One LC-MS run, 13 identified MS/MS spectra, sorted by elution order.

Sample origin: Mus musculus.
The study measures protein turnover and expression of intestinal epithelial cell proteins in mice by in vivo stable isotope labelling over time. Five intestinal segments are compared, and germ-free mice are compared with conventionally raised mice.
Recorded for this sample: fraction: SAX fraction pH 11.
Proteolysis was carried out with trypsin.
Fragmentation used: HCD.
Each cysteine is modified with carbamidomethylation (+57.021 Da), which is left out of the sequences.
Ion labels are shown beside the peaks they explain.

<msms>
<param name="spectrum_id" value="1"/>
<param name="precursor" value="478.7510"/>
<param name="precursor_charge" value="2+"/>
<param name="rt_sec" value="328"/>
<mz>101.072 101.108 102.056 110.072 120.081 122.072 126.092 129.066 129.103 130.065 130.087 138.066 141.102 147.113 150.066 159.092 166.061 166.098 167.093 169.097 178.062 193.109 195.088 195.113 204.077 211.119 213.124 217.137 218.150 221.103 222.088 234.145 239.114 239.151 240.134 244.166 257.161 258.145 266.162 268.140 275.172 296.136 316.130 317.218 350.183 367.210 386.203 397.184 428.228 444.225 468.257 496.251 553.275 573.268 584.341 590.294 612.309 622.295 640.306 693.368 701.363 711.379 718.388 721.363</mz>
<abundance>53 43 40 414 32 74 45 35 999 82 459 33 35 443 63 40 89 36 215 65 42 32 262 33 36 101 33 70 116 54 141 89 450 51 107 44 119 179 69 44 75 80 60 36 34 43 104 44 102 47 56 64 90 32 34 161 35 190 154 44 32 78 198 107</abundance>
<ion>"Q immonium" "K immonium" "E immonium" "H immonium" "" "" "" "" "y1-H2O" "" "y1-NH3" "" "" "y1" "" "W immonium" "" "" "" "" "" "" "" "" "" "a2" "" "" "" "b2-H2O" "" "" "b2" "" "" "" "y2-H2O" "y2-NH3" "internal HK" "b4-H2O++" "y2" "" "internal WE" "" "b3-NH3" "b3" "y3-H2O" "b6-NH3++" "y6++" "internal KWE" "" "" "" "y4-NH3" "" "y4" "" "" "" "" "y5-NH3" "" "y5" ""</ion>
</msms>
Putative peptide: THKWEQK (near certain, 99%)
Modifications: none
Calculated mass: 955.4876 Da
Measured neutral mass: 955.487 Da

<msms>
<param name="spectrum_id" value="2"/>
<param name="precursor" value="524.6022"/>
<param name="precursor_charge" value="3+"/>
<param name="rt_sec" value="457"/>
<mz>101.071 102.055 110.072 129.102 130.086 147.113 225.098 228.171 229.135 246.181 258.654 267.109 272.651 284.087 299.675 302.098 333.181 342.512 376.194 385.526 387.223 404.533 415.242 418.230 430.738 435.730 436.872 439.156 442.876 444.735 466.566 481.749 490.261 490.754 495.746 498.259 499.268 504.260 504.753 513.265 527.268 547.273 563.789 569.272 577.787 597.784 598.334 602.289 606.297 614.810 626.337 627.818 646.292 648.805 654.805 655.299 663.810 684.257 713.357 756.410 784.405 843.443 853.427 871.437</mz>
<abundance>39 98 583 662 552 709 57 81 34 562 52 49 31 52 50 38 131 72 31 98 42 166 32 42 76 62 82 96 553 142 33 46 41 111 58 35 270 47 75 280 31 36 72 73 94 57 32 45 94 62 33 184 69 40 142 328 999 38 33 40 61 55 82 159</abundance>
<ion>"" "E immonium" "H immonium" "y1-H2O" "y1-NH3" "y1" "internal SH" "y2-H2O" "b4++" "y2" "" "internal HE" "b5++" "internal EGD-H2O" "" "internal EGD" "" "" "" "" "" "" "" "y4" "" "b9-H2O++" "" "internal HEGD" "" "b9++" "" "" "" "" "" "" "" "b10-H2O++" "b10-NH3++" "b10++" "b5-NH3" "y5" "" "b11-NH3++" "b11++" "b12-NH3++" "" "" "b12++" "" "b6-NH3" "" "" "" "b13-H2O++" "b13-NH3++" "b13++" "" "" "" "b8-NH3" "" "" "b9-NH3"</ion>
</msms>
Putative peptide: GSRRSVSASHEGDVK (near certain, 99%)
Modifications: none
Calculated mass: 1570.7812 Da
Measured neutral mass: 1570.785 Da

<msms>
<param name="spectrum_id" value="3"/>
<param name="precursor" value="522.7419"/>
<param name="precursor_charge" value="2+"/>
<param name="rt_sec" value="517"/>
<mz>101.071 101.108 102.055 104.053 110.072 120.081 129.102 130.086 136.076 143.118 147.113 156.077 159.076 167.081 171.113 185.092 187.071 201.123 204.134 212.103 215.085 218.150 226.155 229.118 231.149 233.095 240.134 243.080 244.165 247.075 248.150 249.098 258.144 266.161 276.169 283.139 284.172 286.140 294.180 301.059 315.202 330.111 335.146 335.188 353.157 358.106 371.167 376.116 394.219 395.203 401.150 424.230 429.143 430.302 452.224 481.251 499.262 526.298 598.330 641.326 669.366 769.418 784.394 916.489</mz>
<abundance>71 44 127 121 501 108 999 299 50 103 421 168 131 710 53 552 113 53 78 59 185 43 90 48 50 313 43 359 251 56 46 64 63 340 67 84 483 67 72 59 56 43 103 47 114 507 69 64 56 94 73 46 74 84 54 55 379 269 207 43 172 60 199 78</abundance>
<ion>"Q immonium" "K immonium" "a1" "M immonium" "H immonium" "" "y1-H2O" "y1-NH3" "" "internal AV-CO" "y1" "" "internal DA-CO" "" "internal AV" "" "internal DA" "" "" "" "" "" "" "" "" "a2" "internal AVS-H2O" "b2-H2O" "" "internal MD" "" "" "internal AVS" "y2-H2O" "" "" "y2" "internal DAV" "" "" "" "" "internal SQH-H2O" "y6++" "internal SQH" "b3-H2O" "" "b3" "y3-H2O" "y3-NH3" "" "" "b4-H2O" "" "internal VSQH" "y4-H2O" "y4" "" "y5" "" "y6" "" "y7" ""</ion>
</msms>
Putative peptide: EMDAVSQHK (near certain, 99%)
Modifications: none
Calculated mass: 1043.4706 Da
Measured neutral mass: 1043.469 Da

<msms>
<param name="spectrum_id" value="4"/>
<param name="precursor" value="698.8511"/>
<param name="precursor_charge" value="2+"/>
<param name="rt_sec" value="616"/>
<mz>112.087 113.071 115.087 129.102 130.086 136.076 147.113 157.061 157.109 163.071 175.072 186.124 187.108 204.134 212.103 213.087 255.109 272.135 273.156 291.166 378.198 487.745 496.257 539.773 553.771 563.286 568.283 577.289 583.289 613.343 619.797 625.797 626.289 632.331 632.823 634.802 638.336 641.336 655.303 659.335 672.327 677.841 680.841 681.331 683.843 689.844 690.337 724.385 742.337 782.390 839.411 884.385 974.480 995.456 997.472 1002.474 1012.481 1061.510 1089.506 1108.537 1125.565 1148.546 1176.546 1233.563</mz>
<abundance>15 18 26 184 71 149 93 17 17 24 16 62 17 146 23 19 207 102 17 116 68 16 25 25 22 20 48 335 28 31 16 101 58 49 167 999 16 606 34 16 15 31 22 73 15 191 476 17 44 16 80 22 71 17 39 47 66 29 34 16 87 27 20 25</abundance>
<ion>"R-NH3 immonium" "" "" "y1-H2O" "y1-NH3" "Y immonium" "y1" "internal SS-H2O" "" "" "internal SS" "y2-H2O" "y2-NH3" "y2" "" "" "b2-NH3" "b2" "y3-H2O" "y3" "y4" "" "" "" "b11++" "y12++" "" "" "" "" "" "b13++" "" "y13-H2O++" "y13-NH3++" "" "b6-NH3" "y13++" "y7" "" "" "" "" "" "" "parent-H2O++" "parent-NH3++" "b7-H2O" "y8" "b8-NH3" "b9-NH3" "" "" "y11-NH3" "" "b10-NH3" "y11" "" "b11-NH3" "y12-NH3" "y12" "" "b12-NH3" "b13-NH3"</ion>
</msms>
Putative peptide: DRLGGRSGGYSSGK (near certain, 99%)
Modifications: none
Calculated mass: 1395.6855 Da
Measured neutral mass: 1395.688 Da

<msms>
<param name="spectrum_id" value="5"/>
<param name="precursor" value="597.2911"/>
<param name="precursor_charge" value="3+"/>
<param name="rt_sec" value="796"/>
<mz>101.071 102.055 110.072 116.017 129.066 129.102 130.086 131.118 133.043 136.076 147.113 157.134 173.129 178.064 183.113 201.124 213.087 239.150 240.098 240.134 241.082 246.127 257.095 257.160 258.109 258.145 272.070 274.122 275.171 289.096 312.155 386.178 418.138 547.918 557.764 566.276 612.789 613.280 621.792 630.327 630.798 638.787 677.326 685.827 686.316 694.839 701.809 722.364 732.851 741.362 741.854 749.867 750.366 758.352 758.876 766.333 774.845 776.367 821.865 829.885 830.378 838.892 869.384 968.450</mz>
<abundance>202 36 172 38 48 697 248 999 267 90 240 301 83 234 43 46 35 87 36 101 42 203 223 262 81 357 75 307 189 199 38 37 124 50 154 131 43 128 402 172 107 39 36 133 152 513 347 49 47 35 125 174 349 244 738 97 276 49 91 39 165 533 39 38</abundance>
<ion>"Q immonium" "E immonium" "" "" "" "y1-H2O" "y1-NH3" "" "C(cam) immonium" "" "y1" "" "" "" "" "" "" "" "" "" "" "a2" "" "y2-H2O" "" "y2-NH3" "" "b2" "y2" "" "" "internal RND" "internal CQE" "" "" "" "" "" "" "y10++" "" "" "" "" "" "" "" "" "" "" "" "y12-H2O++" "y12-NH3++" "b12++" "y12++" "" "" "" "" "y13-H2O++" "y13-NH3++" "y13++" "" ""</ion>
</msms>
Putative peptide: LCQEVTNRERNDQK (very likely, 90%)
Modifications: only the fixed ones
Calculated mass: 1788.8537 Da
Measured neutral mass: 1788.851 Da

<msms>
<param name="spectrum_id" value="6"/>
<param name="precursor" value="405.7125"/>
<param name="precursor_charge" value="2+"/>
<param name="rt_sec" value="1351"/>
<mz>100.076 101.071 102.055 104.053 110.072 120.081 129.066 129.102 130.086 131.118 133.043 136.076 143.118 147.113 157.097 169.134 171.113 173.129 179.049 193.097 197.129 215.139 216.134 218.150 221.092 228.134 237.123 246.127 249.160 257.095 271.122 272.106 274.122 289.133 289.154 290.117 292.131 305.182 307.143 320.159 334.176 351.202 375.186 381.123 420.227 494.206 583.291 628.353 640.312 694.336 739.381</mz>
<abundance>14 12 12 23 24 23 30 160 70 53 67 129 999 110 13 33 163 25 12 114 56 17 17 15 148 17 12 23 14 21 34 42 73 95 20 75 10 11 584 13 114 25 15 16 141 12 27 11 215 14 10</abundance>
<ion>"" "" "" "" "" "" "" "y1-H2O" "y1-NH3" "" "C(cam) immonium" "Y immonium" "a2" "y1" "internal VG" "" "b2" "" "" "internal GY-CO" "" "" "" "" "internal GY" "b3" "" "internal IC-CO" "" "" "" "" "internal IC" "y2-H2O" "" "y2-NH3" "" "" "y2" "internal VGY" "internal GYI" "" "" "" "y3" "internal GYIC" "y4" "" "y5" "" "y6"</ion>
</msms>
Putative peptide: AVGYICK (near certain, 99%)
Modifications: only the fixed ones
Calculated mass: 809.4106 Da
Measured neutral mass: 809.410 Da

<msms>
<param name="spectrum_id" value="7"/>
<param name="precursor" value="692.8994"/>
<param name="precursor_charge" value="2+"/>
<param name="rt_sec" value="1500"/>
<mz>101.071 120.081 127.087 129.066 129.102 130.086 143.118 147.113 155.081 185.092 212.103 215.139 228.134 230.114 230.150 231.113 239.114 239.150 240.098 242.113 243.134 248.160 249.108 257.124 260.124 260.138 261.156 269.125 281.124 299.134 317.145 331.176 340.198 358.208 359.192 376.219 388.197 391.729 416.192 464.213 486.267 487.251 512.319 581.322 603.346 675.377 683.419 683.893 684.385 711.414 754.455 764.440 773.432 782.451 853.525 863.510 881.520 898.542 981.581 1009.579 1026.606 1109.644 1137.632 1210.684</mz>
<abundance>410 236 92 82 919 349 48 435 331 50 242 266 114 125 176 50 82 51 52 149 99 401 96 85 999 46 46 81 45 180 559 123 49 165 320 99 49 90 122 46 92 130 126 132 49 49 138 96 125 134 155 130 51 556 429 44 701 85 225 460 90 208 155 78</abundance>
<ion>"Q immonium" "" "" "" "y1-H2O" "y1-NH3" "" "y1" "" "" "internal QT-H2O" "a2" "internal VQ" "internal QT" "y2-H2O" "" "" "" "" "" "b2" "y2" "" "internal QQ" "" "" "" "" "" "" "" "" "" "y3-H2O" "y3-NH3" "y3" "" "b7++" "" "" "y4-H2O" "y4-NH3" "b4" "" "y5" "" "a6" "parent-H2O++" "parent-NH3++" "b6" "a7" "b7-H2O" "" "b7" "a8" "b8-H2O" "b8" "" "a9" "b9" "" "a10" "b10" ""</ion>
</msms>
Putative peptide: EIIRQAAVQQTK (near certain, 99%)
Modifications: none
Calculated mass: 1383.7834 Da
Measured neutral mass: 1383.784 Da

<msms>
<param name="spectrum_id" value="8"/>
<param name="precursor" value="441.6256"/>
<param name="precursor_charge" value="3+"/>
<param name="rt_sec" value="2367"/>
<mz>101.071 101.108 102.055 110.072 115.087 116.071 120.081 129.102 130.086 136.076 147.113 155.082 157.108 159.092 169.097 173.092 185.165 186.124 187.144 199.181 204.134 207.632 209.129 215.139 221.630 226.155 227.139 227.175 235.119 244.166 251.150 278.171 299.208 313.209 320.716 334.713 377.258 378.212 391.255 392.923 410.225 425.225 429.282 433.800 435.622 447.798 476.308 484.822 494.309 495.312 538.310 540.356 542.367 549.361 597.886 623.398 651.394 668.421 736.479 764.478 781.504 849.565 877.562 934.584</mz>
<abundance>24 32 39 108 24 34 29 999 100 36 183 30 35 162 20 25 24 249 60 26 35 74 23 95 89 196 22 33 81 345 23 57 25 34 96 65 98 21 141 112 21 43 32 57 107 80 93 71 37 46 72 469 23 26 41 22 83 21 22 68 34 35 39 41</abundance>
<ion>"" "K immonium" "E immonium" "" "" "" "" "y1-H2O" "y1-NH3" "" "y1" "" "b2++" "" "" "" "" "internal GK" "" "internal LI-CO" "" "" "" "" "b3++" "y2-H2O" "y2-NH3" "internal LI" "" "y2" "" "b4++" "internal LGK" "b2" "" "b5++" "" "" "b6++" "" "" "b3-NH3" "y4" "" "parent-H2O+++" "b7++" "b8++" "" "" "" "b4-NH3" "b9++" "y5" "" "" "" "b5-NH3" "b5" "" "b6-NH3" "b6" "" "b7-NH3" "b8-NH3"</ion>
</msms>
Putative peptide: RRELILLGKPK (near certain, 99%)
Modifications: none
Calculated mass: 1321.8558 Da
Measured neutral mass: 1321.855 Da

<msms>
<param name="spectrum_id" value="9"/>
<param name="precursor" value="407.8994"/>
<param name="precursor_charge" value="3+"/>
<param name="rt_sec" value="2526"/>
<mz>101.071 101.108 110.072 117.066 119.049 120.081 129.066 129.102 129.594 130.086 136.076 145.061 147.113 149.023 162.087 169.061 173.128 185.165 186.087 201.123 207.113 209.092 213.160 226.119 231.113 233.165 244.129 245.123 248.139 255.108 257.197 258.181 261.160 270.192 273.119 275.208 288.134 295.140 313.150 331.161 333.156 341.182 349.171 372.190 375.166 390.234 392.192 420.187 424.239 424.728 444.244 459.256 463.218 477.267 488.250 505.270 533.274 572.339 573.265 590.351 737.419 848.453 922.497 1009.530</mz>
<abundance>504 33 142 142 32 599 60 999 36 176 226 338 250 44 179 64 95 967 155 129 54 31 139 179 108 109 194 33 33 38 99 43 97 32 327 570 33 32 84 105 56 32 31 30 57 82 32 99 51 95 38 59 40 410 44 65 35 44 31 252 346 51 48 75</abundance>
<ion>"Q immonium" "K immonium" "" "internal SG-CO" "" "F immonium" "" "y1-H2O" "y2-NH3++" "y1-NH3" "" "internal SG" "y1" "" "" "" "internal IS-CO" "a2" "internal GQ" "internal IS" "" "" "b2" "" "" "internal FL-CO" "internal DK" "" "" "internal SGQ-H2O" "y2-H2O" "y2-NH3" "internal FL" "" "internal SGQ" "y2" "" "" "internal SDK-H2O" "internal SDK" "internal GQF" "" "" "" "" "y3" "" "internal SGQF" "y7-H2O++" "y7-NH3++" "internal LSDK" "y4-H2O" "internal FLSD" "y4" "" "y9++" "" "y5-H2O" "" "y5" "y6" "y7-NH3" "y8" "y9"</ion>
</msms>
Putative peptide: VISGQFLSDKK (near certain, 99%)
Modifications: none
Calculated mass: 1220.6765 Da
Measured neutral mass: 1220.676 Da

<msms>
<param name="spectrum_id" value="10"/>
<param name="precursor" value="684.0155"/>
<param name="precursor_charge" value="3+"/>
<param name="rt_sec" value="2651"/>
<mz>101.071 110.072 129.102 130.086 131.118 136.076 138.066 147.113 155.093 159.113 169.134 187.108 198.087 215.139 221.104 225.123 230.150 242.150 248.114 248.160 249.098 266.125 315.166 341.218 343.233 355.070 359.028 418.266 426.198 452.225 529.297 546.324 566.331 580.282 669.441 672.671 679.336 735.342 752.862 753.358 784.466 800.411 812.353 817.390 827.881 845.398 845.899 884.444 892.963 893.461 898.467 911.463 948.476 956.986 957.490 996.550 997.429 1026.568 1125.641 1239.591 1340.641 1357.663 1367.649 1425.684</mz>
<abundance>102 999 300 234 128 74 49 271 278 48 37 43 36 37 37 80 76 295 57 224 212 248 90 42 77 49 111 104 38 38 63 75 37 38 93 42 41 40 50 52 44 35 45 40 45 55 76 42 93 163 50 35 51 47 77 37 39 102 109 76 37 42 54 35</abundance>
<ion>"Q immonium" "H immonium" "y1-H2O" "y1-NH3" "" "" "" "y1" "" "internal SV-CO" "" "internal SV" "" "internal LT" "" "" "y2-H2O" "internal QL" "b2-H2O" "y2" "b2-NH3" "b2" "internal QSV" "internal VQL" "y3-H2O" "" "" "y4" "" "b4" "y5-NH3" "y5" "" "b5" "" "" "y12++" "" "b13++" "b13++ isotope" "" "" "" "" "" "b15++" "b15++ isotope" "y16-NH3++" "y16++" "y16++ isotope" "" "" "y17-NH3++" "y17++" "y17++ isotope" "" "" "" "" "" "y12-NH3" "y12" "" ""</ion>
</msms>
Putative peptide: HQSVQLPREGQEDQGLTK (near certain, 99%)
Modifications: none
Calculated mass: 2049.0239 Da
Measured neutral mass: 2049.025 Da

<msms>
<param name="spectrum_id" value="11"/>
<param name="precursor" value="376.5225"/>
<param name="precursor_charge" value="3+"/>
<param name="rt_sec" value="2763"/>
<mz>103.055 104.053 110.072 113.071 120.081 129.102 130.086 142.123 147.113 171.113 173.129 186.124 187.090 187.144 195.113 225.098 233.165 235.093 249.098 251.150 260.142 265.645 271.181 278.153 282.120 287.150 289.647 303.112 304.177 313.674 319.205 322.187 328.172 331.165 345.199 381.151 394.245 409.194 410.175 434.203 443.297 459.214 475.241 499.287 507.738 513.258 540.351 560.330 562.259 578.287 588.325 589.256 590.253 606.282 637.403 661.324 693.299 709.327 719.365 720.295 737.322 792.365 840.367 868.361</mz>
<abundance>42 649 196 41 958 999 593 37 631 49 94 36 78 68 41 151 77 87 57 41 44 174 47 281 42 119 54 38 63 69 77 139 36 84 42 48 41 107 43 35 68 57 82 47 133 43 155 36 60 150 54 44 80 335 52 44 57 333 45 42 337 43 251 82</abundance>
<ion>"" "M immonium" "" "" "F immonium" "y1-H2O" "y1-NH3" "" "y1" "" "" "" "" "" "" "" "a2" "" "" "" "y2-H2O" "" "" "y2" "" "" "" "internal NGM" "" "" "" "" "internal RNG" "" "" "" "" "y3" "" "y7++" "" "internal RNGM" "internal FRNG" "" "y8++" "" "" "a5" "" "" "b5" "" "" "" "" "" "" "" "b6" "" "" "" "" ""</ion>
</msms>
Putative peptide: LFRNGMMMK (near certain, 99%)
Modifications: none
Calculated mass: 1126.5450 Da
Measured neutral mass: 1126.546 Da

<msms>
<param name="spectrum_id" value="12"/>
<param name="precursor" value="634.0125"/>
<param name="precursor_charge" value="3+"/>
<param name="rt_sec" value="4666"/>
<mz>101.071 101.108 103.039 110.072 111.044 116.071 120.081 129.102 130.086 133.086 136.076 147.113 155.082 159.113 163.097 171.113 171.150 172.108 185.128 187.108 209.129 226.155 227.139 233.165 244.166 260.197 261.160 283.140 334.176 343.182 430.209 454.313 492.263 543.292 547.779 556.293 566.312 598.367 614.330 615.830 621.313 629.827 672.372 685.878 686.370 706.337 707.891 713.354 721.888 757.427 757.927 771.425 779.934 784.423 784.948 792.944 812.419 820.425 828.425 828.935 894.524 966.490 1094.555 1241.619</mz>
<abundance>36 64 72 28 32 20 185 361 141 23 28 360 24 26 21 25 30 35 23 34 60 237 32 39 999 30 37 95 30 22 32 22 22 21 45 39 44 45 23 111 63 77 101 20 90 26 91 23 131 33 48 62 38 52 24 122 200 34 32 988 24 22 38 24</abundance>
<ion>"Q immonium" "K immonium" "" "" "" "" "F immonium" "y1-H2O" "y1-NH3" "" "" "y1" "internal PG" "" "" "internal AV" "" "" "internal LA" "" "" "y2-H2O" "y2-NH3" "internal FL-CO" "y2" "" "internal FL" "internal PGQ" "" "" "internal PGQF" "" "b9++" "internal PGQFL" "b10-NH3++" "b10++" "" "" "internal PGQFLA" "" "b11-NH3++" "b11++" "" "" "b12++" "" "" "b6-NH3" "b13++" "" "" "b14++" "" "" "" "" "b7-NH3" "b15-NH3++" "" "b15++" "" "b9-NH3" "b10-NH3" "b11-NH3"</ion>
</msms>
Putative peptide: SGCRRIVPGQFLAVDPK (near certain, 99%)
Modifications: only the fixed ones
Calculated mass: 1899.0149 Da
Measured neutral mass: 1899.016 Da

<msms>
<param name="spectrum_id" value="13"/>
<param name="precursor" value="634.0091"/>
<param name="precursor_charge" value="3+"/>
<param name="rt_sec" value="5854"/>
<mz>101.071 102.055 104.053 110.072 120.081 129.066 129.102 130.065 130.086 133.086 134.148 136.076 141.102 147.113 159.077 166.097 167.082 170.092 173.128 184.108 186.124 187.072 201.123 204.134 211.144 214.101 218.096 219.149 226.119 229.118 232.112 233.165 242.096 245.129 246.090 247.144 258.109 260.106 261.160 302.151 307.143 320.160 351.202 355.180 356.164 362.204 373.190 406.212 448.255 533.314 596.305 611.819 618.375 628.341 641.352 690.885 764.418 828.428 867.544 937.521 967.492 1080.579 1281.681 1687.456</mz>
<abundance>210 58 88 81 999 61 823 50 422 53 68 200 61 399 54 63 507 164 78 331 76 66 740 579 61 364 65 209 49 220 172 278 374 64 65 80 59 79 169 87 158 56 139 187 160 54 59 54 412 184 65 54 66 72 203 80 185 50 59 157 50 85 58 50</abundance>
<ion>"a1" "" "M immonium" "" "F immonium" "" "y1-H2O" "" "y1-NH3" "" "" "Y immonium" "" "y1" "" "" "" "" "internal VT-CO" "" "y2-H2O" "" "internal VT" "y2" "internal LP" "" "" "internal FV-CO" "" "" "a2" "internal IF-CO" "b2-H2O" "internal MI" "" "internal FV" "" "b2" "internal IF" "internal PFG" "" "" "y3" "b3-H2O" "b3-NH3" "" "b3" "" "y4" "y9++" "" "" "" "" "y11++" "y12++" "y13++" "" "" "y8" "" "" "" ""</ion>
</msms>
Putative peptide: QMIFVTDKGRYLPFGK (near certain, 99%)
Modifications: none
Calculated mass: 1899.0077 Da
Measured neutral mass: 1899.005 Da